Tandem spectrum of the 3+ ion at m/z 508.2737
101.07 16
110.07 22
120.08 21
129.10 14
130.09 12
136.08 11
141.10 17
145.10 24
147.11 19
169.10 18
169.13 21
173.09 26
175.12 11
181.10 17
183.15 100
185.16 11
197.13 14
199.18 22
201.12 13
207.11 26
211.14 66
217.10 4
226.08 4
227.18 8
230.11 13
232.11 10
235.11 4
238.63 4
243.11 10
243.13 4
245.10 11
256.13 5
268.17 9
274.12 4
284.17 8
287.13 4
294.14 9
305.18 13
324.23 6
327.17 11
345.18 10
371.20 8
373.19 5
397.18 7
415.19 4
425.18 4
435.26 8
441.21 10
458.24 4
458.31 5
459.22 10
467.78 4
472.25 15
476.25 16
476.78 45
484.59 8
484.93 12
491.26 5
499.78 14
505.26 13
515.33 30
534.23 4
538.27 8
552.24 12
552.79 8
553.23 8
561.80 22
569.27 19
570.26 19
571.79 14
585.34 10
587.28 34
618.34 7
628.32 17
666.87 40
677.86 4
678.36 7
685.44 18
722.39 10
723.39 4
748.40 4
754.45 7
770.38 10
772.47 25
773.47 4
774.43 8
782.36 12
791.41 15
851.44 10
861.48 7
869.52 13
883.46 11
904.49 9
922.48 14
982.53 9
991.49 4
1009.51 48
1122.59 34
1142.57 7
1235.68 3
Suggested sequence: APVIC[Carbamidomethyl]VLGH[Carbamidomethyl]VDTGK
Probability: 25%
Other contenders: APVIC[Carbamidomethyl]VLGHVD[Carbamidomethyl]TGK (confidence 15%)
Peak assignments for the first candidate:
110.07 H immonium
129.10 y1-H2O
130.09 y1-NH3
141.10 a2
147.11 y1
169.10 b2
268.17 b3
305.18 y3
484.59 y13^3+
484.93 y13^3+ iso1
571.79 y10^2+
677.86 y12^2+
770.38 y7
883.46 y8
982.53 y9
1142.57 y10

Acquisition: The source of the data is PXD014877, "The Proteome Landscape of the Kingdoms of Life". Proteins were cut into peptides with trypsin. Acquired on Q Exactive with HCD.